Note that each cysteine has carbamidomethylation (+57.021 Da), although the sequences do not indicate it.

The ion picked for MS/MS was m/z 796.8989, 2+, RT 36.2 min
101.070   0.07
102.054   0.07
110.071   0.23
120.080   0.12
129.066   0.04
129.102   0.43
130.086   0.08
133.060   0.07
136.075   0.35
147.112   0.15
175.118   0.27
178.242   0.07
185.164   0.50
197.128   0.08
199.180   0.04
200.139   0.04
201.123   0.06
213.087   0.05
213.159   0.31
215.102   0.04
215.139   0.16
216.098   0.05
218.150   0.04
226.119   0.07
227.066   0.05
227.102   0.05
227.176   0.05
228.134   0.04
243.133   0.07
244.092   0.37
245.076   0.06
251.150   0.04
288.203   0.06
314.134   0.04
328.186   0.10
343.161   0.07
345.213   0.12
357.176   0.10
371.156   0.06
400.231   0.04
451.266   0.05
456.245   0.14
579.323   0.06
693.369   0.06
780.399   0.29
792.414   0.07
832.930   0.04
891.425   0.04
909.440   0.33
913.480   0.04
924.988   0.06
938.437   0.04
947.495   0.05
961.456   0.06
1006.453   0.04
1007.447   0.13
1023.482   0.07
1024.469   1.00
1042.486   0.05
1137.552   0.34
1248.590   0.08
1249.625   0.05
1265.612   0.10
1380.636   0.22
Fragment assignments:
- y1, 175.12
- y2, 288.20
- y3, 451.27
- y4, 579.32
- y5, 693.37
- y6, 780.40
- y7, 909.44
- y8, 1024.47
- y9, 1137.55
- y10, 1265.61
- y11, 1380.64
- b2, 213.16
- b3, 328.19
- b4, 456.25
- y7-H2O, 891.43
- y8-H2O, 1006.45
- y8-NH3, 1007.45
- y10-NH3, 1248.59
- a2, 185.16
- internal VD, 215.10
- internal DQ-CO, 216.10
- internal N(deam)E-H2O, 227.07
- internal DQ, 244.09
- internal N(deam)E, 245.08
- internal VDQ, 343.16
- internal DQI, 357.18
- Q immonium, 101.07
- E immonium, 102.05
- Y immonium, 136.08
Possible sequences:
1. LVDQIN(deam)ESNQYIR	very high
Modified residues: deamidation on N6 | Monoisotopic mass: 1591.7842 Da | Intensity explained: 66% | Bonds covered: 11 of 12 | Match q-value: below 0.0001 | Precursor neutral mass: 1591.783 Da | Residues the ladder does not order: L1-V2

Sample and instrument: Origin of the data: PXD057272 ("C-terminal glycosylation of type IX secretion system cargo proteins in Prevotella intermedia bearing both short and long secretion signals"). Organism of origin: Prevotella intermedia ATCC 25611 = DSM 20706. Proteolysis: trypsin. The instrument in this experiment was Orbitrap Fusion Lumos.